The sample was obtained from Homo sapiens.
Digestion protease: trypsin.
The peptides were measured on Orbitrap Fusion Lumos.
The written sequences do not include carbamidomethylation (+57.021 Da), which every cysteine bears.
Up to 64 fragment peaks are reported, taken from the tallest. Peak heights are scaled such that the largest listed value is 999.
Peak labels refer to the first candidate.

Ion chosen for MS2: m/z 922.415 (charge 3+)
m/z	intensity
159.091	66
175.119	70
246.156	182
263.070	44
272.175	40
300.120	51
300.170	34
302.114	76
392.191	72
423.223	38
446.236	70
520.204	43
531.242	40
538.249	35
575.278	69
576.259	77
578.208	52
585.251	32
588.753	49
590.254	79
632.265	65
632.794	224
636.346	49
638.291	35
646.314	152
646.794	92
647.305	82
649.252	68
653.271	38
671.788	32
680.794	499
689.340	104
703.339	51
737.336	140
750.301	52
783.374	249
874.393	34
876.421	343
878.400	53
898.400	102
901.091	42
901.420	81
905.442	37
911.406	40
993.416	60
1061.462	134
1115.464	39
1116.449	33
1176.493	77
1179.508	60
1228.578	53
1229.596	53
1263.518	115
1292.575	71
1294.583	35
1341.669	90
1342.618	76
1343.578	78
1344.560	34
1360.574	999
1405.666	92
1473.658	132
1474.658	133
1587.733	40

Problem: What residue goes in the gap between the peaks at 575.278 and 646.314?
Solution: Difference 71.036, in line with alanine (A) (residue mass 71.037).

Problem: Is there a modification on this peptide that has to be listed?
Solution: Reportable modification: yes; oxidation on M1.

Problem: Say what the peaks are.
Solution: 175.119 -> y1, 246.156 -> y2, 446.236 -> y4, 575.278 -> y5, 646.314 -> y6, 783.374 -> y7, 392.191 -> y7^2+, 898.400 -> y8, 1061.462 -> y9, 531.242 -> y9^2+, 1176.493 -> y10, 588.753 -> y10^2+, 1263.518 -> y11, 632.265 -> y11^2+, 1360.574 -> y12, 680.794 -> y12^2+, 1473.658 -> y13, 737.336 -> y13^2+, 263.070 -> b2, 520.204 -> b4, 649.252 -> b5, 750.301 -> b6, 878.400 -> b7, 993.416 -> b8, 1179.508 -> b9, 590.254 -> b9^2+, 1292.575 -> b10, 646.794 -> b10^2+, 1405.666 -> b11, 703.339 -> b11^2+, 671.788 -> y12-H2O^2+, 585.251 -> b5-CH4SO, 1228.578 -> b10-CH4SO, 1341.669 -> b11-CH4SO, 272.175 -> internal-WI-CO, 300.120 -> internal-PSD, 300.170 -> internal-WI, 302.114 -> internal-DW, 578.208 -> internal-PSDYD, 159.091 -> immonium W, 1474.658 -> y13 13C

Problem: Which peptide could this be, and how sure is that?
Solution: M[+15.9949]DKEETKDWILPSDYDHAEAEAR, 0.99

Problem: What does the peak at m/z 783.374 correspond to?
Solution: m/z: 783.374 | Ion: y7 | Description: the last 7 residues (HAEAEAR), charge 1+

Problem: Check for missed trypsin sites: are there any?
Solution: missed=2; after K3 and K7.

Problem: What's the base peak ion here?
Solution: Peak at m/z 1360.574, assigned y12: the last 12 residues (PSDYDHAEAEAR), charge 1+.

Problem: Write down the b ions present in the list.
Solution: b2, b4, b5, b6, b7, b8, b9, b10 and b11.